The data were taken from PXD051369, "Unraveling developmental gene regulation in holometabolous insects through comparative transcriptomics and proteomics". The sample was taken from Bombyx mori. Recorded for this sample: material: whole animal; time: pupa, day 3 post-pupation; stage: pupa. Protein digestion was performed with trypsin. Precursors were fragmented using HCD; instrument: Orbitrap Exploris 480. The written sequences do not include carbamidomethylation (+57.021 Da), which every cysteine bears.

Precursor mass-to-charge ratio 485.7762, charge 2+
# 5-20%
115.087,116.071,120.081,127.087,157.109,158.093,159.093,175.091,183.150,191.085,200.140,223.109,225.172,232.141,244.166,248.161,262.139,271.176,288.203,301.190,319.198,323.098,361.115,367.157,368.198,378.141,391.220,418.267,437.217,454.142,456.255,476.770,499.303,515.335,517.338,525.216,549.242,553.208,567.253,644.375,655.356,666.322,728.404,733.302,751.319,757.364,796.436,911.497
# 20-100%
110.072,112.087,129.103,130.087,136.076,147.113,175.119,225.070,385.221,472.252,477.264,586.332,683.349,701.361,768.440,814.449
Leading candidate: RIDSPNLR, probability 0.99
Mods: none
Formula: C40H71N15O13
Theoretical neutral mass: 969.5356 Da
Share of listed intensity explained: 49%
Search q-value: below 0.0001
Matched peaks:
| m/z | ion |
|---|---|
| 112.087 | Imm-R-NH3 |
| 157.109 | y1-H2O |
| 158.093 | y1-NH3 |
| 175.119 | y1 |
| 271.176 | y2-NH3 |
| 288.203 | y2 |
| 368.198 | b3-NH3 |
| 385.221 | b3 |
| 472.252 | b4 |
| 476.770 | p-H2O 2+ |
| 477.264 | p-NH3 2+ |
| 499.303 | y4 |
| 586.332 | y5 |
| 655.356 | a6 |
| 666.322 | b6-NH3 |
| 683.349 | b6 |
| 701.361 | y6 |
| 768.440 | a7 |
| 796.436 | b7 |
| 814.449 | y7 |